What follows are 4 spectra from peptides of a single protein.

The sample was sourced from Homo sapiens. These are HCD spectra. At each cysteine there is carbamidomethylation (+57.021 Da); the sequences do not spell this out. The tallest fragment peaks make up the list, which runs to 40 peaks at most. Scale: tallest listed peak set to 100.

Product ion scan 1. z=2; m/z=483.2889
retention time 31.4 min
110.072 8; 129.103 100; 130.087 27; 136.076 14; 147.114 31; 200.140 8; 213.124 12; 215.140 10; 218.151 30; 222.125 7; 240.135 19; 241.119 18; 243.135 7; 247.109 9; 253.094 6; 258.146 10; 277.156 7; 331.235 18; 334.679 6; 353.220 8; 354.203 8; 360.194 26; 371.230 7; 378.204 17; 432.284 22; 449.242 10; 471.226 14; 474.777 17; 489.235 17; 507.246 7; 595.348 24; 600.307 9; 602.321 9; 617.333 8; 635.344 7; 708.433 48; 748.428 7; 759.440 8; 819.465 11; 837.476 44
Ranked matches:
- KEIYTLAK	very high, 99%
Assignments:
- y1-H2O, 129.103
- y6, 708.433
- y7, 837.476
- y1, 147.114
- y2, 218.151
- y1-NH3, 130.087
- internal IYT-H2O, 360.194
- y5, 595.348
- y4, 432.284
- b2-H2O, 240.135
- b2-NH3, 241.119
- y3, 331.235
- p-NH3 2+, 474.777
- internal IYT, 378.204
- immonium Y, 136.076
- b7, 819.465
- internal TL, 215.140
- b2, 258.146
- internal YTLA, 449.242
- b3-NH3, 354.203
- b3-H2O, 353.220
- y2-H2O, 200.140
- b5-H2O, 617.333
- b6, 748.428
- internal EIYT, 507.246
- b3, 371.230
- internal EI, 243.135
- internal IY, 277.156
- b5, 635.344

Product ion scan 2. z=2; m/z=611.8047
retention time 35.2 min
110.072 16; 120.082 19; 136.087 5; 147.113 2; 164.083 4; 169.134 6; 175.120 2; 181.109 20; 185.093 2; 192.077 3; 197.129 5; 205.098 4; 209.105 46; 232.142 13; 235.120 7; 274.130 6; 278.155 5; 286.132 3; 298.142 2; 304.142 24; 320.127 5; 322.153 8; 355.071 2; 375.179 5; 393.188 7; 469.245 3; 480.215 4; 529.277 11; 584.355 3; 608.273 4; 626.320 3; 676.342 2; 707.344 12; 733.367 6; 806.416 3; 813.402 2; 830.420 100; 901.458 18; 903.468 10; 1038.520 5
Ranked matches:
- SPHAPGFPAEGR	very high, 99%
Assignments:
- y8, 830.420
- internal HA, 209.105
- b3-H2O, 304.142
- internal HA-CO, 181.109
- immonium F, 120.082
- y9, 901.458
- immonium H, 110.072
- y2, 232.142
- y5, 529.277
- b3, 322.153
- b4, 393.188
- internal PH, 235.120
- y7, 733.367
- b4-H2O, 375.179
- y10, 1038.520
- internal GF, 205.098
- y8-NH3, 813.402
- b2, 185.093
- y1, 175.120
- y6, 676.342
- internal PAE, 298.142

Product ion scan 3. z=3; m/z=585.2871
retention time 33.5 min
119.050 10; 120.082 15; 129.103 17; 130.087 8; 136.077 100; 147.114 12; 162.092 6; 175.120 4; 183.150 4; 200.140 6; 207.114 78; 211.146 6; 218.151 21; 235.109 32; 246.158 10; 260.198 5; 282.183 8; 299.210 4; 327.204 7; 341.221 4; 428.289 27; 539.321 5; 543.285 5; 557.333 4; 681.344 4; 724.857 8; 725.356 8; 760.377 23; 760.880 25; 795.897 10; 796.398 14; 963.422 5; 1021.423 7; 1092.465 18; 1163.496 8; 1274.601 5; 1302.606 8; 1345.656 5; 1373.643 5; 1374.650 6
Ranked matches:
- YAASFEERNEEPLAK	very high, 99%
Assignments:
- immonium Y, 136.077
- a2, 207.114
- b2, 235.109
- y4, 428.289
- y13 2+ M+1, 760.880
- y13 2+, 760.377
- y2, 218.151
- y1-H2O, 129.103
- immonium F, 120.082
- y14 2+ M+1, 796.398
- y1, 147.114
- y14 2+, 795.897
- y12 2+ M+1, 725.356
- y12 2+, 724.857
- y1-NH3, 130.087
- internal PLA, 282.183
- y2-H2O, 200.140
- internal PL, 211.146
- y9 2+, 543.285
- y5-H2O, 539.321
- y11 2+, 681.344
- internal PL-CO, 183.150
- y5, 557.333

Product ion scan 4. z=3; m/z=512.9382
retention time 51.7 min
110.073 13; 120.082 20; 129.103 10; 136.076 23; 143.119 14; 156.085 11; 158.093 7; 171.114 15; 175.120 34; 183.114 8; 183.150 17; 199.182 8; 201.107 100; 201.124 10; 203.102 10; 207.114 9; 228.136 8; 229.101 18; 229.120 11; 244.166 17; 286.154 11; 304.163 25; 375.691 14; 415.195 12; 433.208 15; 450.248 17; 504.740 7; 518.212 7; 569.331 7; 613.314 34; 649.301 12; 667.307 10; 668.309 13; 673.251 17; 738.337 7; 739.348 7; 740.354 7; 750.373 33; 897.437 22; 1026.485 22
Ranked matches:
- LGLGAVEFHYFQR	very high, 99%
Assignments:
- y1, 175.120
- y4, 613.314
- y5, 750.373
- immonium Y, 136.076
- y7, 1026.485
- y6, 897.437
- immonium F, 120.082
- y3, 450.248
- b2, 171.114
- y5 2+, 375.691
- a2, 143.119
- immonium H, 110.073
- y2-NH3, 286.154
- internal VE, 229.120
- internal VE-CO, 201.124
- internal GLG, 228.136
- y1-NH3, 158.093
- y7-H2O 2+, 504.740

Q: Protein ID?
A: tRNA:m(4)X modification enzyme TRM13 homolog (TRMT13, Q9NUP7).

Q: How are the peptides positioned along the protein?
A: SPHAPGFPAEGR (7-18), YAASFEERNEEPLAK (283-297), KEIYTLAK (306-313), LGLGAVEFHYFQR (354-366).

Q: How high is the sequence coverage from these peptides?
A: Coverage by residue: 48 of 481 (10%).